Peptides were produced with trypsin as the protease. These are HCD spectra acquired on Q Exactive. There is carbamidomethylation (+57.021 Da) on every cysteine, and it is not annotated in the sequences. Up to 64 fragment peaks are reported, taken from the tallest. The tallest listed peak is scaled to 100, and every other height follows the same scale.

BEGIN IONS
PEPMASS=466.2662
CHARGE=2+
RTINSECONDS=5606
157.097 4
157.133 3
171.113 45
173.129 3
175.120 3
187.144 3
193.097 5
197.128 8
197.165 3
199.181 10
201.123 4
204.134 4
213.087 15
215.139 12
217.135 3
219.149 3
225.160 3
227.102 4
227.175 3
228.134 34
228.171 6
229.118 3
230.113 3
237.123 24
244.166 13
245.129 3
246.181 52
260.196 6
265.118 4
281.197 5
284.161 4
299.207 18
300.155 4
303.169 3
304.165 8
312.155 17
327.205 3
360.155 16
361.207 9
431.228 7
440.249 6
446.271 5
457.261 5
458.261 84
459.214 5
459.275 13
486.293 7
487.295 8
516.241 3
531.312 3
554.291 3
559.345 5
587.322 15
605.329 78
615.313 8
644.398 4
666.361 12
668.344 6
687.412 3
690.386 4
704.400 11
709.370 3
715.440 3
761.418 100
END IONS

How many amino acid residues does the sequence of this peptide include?
9 residues.

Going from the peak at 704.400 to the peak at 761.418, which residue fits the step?
They sit 57.018 apart, and that matches glycine (G) (residue mass 57.021).

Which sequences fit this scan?
GLGVFPDVK
Confidence: 0.99

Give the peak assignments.
y2 (246.181), y3 (361.207), y4 (458.261), y5 (605.329), y5^2 (303.169), y6 (704.400), y7 (761.418), b2 (171.113), b3 (228.134), b4 (327.205), y2-H2O (228.171), y4-H2O (440.249), y5-H2O (587.322), b7-H2O (668.344), a4 (299.207), parent-H2O^2 (457.261), int GV (157.097), int PD (213.087), int FP-CO (217.135), int FP (245.129), int GVF (304.165), int PDV (312.155), int FPD (360.155)